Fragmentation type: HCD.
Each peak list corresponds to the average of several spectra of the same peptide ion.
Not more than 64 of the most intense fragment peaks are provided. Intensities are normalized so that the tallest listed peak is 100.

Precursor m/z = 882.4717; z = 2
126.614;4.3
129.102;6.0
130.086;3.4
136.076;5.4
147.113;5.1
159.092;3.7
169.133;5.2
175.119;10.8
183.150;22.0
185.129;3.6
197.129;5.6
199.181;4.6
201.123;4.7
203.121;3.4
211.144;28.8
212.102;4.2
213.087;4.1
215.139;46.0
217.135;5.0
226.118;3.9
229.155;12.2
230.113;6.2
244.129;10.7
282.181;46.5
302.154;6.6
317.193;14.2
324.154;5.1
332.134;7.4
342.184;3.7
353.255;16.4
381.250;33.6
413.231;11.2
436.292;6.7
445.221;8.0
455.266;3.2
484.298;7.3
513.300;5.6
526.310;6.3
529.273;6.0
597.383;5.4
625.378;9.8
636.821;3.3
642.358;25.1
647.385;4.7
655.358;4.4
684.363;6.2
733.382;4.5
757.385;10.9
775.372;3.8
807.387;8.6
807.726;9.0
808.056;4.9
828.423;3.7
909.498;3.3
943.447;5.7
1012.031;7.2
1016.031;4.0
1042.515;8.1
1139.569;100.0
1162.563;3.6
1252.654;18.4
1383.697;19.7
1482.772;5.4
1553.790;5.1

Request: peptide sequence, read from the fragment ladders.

The precursor, m/z 882.4717 with charge state 2+, has neutral mass 1762.929 Da.

y series (read from the C-terminus; start 19.018, water plus a proton):
y1 175.119: +156.101 = R
y3 317.193: +142.074 = tentatively A + A
y5 529.273: +212.080 = possibly D + P
y6 642.358: +113.085 = L/I
y7 757.385: +115.027 = D
y 943.447: +186.062 = possibly W, or A + D, or E + G
y 1042.515: +99.068 = V
y 1139.569: +97.054 = P
y 1252.654: +113.085 = L/I
y 1383.697: +131.043 = M
y 1482.772: +99.075 = V
y 1553.790: +71.018 = A
Gap between the last y ion and the whole peptide (MH+): 210.15 = possibly L/I + P

From a start of one proton (1.007), the b ions read from the N-terminal end:
b2 211.144: +210.137 = possibly L/I + P
b3 282.181: +71.037 = A
b4 381.250: +99.069 = V
b6 625.378: +244.128 = possibly F + P, or L/I + M

The steps fix <gap 210.137>AVMLPV<gap 186.062>DL<gap 212.080><gap 142.074>R, where a mass stands for residues that they leave open. L = Leu or Ile.

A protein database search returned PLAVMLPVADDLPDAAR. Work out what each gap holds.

PL weighs 210.137, for the gap of 210.137.
AD weighs 186.064, for the gap of 186.062.
PD weighs 212.080, for the gap of 212.080.
AA weighs 142.074, for the gap of 142.074.
Total: 1762.929 Da calculated, 1762.929 Da from the precursor.

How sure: 0.99
Labelled peaks:
169.133,int(PV-CO)
175.119,y1
183.150,a2
185.129,int(LA)
197.129,int(PV)
211.144,b2
213.087,int(PD)
282.181,b3
302.154,int(AVM)
317.193,y3
342.184,int(MLP)
353.255,a4
381.250,b4
529.273,y5
597.383,a6
625.378,b6
642.358,y6
757.385,y7
943.447,y9
1042.515,y10
1139.569,y11
1252.654,y12
1383.697,y13
1482.772,y14
1553.790,y15